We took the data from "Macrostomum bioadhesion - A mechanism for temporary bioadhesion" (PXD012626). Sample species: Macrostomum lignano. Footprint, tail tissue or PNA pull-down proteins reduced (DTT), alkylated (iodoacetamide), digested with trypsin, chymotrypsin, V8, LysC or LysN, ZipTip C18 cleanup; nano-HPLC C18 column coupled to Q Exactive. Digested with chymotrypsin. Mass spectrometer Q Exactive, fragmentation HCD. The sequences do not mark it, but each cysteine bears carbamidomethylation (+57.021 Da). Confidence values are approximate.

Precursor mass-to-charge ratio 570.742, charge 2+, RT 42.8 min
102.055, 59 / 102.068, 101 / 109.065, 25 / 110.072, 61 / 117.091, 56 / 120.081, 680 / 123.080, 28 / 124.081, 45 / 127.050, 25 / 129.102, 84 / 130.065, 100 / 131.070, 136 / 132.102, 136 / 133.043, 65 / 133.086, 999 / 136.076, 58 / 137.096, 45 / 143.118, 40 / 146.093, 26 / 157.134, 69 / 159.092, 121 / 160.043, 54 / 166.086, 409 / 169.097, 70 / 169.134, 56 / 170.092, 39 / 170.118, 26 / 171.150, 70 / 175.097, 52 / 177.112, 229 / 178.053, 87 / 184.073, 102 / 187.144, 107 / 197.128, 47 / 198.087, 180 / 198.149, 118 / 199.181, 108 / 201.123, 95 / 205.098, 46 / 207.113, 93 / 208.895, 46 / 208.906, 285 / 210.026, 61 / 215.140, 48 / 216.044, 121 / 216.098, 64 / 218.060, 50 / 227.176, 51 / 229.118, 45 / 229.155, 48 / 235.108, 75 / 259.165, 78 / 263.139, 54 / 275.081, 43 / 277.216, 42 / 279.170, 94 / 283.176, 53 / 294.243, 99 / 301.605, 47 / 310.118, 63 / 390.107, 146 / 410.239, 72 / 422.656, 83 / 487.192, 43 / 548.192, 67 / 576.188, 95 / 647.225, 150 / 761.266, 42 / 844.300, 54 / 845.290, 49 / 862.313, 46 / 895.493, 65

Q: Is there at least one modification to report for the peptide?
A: No, there is none to report.

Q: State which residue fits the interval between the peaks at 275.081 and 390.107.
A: Gap: 115.026 | Match: aspartate (D) | Residue mass: 115.027

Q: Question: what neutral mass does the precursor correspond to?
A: 1139.469 Da, which is the difference m/z − 1.00728 multiplied by 2.

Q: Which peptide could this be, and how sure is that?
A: {"CGGDWANTIF": "99%"}

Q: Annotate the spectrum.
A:
imm(F)	120.081
y1	166.086
b6	647.225
b4	390.107
imm(W)	159.092
b5	576.188
y2	279.170
a5	548.192
a1	133.043
b8-H2O	844.300
b2	218.060
b8-NH3	845.290
b8	862.313
internal DWAN	487.192
b3	275.081
b7	761.266